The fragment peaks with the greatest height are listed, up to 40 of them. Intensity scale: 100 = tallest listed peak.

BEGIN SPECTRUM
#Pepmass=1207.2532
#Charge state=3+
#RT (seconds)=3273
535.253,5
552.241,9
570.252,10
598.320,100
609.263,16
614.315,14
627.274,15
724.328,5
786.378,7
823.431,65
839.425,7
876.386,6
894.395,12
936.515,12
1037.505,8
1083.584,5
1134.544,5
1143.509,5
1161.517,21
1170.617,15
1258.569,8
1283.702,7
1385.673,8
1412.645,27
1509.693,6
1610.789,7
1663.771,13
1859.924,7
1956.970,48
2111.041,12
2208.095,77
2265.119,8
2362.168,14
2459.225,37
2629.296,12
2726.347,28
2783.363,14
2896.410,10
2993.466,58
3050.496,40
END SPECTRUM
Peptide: TGDAGPAGPP[Oxidation]GPP[Oxidation]GPPGPPGPPSGGYDLSFLPQPPQEK
Assignment confidence: moderate
Peak identities: 535.253 int(PP[Oxidation]GPP[Oxidation]G), 552.241 b7-H2O, 570.252 b7, 598.320 y5, 609.263 b8-H2O, 627.274 b8, 724.328 b9, 823.431 y7, 876.386 b11-H2O, 894.395 b11, 936.515 y8, 1083.584 y9, 1143.509 b14-H2O, 1161.517 b14, 1170.617 y10, 1258.569 b15, 1283.702 y11, 1412.645 b17, 1509.693 b18, 1663.771 b20, 1859.924 y17, 1956.970 y18, 2111.041 y20, 2208.095 y21, 2265.119 y22, 2362.168 y23, 2459.225 y24, 2629.296 y26, 2726.347 y27, 2783.363 y28, 2896.410 y29, 2993.466 y30, 3050.496 y31

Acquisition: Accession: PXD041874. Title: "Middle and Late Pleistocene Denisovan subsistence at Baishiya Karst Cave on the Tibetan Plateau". Palaeoproteomic (ZooMS and shotgun LC-MS/MS) study of the Pleistocene faunal assemblage from a cave on the Tibetan Plateau, used to identify animal taxa and a hominin rib and to study Denisovan subsistence. Modern reference bones of mammal species living in or around the Tibetan Plateau were analysed by LC-MS/MS to build a collagen peptide reference database for taxonomic identification. Sample details: material: bone; setting: modern reference specimen. The proteins had been digested by trypsin. For these measurements the instrument was Orbitrap Exploris 480.